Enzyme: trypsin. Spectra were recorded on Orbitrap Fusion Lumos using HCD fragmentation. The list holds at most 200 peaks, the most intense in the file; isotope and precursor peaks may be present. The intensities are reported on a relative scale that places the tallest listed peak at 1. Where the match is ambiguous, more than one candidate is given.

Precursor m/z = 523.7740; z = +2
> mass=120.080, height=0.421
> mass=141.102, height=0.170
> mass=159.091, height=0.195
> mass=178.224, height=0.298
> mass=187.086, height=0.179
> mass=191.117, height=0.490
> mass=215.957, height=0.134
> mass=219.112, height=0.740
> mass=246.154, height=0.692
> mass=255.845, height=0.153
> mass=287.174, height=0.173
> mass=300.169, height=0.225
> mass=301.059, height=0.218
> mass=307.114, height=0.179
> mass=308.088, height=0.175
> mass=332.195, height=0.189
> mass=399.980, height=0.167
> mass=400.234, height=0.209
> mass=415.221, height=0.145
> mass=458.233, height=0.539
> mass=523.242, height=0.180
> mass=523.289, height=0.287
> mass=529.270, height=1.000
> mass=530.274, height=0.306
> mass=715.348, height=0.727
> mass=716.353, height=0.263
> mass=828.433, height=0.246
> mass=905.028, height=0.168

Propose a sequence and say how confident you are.
1. FALWAPDAR [99%]

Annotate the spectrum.
120.080 imm F
159.091 imm W
191.117 a2
219.112 b2
246.154 y2
300.169 internal LW
332.195 b3
458.233 y4
529.270 y5
530.274 y5 13C
715.348 y6
716.353 y6 13C
828.433 y7

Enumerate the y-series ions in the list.
y2, y4, y5, y6 and y7.

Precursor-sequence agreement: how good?
m/z calculated: 523.7745. Resulting error: -1.0 ppm.